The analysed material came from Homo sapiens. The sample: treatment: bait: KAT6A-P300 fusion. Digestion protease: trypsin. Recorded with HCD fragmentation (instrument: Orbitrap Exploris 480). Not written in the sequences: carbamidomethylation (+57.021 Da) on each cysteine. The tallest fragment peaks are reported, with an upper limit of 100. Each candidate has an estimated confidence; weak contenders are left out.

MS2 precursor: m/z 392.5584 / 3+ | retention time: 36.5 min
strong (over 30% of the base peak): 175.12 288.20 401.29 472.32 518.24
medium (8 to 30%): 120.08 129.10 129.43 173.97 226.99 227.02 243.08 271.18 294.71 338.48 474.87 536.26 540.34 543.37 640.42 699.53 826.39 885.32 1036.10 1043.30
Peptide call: EMKFPAAILR
How sure: 0.99
Lower-ranked matches: none found
Formula: C54H90N14O13S | Calculated mass: 1174.6533 Da | Precursor error: +0.1 ppm | Bond coverage: 6 of 9 | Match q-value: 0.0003 | Protein match: Probable ATP-dependent RNA helicase DDX41 (DDX41, Q9UJV9) | Measured neutral mass: 1174.653 Da | Order not fixed by the main ion series: E1-F4
Marked peaks: y1 +R 175.12; y2 +L 288.20; y3 +I 401.29; y4 +A 472.32; y5 +A 543.37; y6 +P 640.42; b4 536.26; y2-NH3 271.18; b2-H2O 243.08; b4-H2O 518.24; F immonium 120.08